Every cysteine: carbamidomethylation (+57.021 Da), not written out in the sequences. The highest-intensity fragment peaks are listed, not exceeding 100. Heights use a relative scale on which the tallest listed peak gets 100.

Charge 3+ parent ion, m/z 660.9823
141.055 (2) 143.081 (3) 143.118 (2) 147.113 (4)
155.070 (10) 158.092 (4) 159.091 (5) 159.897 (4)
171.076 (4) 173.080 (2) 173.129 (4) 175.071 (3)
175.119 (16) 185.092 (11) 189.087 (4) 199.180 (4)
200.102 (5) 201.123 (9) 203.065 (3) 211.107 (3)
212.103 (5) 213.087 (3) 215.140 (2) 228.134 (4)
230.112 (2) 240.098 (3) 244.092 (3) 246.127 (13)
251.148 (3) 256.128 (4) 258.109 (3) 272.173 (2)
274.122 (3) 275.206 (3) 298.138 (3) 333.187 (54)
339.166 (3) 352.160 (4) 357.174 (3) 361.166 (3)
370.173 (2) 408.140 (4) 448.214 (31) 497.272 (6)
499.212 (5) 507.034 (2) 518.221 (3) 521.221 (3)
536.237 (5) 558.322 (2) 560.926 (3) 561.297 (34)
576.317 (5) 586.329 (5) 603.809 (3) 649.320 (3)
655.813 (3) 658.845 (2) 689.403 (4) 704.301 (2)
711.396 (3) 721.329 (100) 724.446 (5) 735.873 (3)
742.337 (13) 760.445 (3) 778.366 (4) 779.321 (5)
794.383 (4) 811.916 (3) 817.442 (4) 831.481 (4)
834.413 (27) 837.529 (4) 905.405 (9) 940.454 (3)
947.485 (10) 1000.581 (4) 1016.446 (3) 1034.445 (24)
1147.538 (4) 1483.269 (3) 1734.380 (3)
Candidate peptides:
  [Formyl]-NLNEKDYELLCLDGTR: 75%
Precursor neutral mass: 1979.925 Da
Peak assignments: 721.329 y_6 | 333.187 y_3 | 561.297 y_5 | 448.214 y_4 | 834.413 y_7 | 1034.445 b_8 | 175.119 y_1 | 742.337 b_6 | 246.127 internal LC-CO | 947.485 y_8 | 905.405 b_7 | 499.212 b_4 | 536.237 internal EKDY | 1147.538 b_9 | 228.134 a_2 | 408.140 internal DYE | 256.128 b_2 | 352.160 b_3-H2O | 158.092 y_1-NH3 | 361.166 y_6++ | 244.092 internal NE | 274.122 internal LC | 357.174 internal LNE | 339.166 internal LNE-H2O | 521.221 internal DYEL | 704.301 y_6-NH3 | 370.173 b_3

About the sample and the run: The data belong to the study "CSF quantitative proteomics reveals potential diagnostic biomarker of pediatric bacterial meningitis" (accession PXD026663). The sample comes from Homo sapiens. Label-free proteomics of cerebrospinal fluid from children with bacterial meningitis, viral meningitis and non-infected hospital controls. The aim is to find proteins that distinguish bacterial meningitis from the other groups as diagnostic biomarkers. Sample details: material: cerebrospinal fluid. Protein cleavage by trypsin. The experiment used Q Exactive as its mass spectrometer. Fragments with a clear isotope pattern were recalculated as singly charged ions.